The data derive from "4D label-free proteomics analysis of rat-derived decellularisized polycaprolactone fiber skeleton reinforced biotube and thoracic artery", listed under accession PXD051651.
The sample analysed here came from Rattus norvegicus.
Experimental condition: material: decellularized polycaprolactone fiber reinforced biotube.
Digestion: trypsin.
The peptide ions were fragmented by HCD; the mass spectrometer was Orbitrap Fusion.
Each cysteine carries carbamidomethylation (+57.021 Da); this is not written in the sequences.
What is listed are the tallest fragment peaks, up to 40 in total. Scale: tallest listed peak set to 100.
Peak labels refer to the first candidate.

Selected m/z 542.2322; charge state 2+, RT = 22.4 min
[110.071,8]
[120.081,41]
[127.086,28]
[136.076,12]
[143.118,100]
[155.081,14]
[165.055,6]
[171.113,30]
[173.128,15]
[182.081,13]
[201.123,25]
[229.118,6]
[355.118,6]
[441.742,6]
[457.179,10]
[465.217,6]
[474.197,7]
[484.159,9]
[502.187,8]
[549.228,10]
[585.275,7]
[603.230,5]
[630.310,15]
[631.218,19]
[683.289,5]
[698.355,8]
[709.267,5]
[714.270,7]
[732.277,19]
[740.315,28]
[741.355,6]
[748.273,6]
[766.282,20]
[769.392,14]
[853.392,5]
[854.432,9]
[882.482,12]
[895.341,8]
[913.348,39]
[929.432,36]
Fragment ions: 182.081 -> y1 +Y, 549.228 -> y4 +HET, 709.267 -> y5 +C, 766.282 -> y6 +G, 913.348 -> y7 +F, 457.179 -> y7^2+, 171.113 -> b2 +AV, 748.273 -> y6-H2O, 895.341 -> y7-H2O, 143.118 -> a2, 355.118 -> int GCH, 484.159 -> int GCHE, 502.187 -> int FGCH, 110.071 -> imm H, 120.081 -> imm F, 136.076 -> imm Y
Assignment: AVFGCHETY (prob. 0.99)
PTMs: only the fixed ones
Molecular formula: C48H66N12O15S
Theoretical neutral mass: 1082.4491 Da
Explained intensity: 51%
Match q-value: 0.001
Protein match: Beta-2-glycoprotein 1 (Apoh, P26644)
Peptide ends: one end was not made by the enzyme
Stretches of unproven order: A1-V2, H6-T8